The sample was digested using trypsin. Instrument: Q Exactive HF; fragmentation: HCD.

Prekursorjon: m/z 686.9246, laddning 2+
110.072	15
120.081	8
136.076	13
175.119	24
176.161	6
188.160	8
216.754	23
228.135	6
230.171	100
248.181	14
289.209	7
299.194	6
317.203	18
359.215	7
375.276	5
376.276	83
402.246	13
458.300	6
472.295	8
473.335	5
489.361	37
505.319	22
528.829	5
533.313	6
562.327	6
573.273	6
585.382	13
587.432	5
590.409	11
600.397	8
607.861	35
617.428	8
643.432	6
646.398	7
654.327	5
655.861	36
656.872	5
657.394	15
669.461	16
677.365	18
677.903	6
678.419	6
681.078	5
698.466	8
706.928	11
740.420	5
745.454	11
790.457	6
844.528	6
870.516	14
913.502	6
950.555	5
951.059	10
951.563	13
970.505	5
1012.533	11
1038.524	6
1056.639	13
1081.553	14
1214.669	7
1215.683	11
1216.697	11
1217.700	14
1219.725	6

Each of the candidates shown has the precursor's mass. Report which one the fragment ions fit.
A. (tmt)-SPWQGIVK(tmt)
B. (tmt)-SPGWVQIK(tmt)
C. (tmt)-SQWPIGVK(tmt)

Final answer: B, (tmt)-SPGWVQIK(tmt). The number of matched b and y ions is 4 for A, 6 for B and 4 for C.

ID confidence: fairly confident, 95%
Annotation:
m/z 376.276: y1
m/z 489.361: y2
m/z 617.428: y3
m/z 1056.639: y7
m/z 528.829: y7^2
m/z 317.203: b1
m/z 600.397: y3-NH3
m/z 289.209: a1
m/z 678.419: precursor-NH3^2
m/z 230.171: cleaved tag